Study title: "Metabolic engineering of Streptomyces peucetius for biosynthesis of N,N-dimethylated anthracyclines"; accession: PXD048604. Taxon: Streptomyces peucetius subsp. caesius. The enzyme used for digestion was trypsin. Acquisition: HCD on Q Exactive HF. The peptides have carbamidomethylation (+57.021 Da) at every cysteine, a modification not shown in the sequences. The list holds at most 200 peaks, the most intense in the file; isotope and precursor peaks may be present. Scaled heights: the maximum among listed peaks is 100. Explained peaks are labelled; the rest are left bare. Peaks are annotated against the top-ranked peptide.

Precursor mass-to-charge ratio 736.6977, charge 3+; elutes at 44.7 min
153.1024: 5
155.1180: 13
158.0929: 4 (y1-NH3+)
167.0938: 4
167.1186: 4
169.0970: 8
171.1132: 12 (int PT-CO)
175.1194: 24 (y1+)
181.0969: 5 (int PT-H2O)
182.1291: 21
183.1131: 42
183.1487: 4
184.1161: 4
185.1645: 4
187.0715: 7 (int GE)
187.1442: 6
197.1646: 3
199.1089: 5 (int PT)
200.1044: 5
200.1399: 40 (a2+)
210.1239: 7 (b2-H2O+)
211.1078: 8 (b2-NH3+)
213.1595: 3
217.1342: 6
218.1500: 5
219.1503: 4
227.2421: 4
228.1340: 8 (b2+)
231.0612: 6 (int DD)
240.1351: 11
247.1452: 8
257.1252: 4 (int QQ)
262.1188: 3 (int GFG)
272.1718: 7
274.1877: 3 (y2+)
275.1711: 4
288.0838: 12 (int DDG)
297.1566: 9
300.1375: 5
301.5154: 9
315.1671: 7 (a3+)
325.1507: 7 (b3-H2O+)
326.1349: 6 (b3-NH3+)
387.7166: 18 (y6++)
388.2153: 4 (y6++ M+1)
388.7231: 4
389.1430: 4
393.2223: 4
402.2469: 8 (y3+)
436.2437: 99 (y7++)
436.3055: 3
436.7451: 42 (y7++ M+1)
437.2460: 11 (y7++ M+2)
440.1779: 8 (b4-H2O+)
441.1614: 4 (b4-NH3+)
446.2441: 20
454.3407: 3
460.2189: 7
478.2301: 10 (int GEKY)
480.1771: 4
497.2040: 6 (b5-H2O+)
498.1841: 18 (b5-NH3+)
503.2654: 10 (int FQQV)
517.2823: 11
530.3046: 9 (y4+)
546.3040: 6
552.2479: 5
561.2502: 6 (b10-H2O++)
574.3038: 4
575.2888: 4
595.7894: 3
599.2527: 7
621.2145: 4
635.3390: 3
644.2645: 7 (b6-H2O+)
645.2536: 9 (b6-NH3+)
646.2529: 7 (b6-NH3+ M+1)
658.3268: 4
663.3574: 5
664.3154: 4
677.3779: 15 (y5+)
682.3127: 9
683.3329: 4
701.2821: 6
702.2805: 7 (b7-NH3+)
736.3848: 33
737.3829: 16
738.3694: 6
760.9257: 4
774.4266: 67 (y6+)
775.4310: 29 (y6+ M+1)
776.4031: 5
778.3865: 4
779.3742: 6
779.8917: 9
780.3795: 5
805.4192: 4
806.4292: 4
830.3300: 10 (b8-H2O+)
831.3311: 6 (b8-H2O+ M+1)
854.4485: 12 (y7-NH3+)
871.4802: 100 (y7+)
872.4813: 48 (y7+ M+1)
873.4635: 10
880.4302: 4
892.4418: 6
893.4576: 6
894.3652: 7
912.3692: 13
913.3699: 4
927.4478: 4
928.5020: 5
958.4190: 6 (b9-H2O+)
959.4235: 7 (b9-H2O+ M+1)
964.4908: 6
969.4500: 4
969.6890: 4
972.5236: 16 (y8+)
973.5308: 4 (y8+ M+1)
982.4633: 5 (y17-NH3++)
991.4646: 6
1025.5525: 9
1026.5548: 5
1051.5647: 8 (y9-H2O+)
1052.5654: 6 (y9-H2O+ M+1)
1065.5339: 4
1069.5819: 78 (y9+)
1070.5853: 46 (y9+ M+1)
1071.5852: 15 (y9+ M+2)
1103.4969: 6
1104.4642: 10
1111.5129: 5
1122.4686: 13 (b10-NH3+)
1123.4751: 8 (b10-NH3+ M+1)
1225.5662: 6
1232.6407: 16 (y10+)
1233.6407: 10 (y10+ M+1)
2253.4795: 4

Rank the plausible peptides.
QVDDGFGEKYPTPPFQQVR [0.99]

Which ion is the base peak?
m/z 871.4802 is labelled y7+, which refers to the last 7 residues (PPFQQVR), charge 1+.